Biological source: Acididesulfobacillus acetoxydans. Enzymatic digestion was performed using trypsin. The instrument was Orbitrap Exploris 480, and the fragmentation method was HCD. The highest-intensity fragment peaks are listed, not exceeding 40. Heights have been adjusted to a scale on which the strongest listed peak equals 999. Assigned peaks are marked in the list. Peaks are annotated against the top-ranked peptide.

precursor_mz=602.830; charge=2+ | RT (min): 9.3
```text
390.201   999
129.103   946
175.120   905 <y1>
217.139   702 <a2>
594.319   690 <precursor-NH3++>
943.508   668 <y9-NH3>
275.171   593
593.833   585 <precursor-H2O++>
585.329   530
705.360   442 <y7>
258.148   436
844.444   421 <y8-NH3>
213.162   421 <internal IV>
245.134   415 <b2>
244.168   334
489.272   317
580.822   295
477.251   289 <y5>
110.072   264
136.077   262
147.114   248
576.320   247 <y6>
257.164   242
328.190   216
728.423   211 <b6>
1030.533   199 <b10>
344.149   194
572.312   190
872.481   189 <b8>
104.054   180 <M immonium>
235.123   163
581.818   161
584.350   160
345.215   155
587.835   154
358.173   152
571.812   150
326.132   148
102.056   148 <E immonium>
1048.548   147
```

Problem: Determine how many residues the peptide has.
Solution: 11 residues in total.

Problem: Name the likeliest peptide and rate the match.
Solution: MIVREVGSGTR, 0.99

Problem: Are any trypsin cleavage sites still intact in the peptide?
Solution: 1 (after R4).

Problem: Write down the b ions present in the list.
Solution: b2, b6, b8 and b10.

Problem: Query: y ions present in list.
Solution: y1, y5, y6 and y7.

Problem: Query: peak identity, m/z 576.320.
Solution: That peak, m/z 576.320, is y6: the last 6 residues (VGSGTR), charge 1+.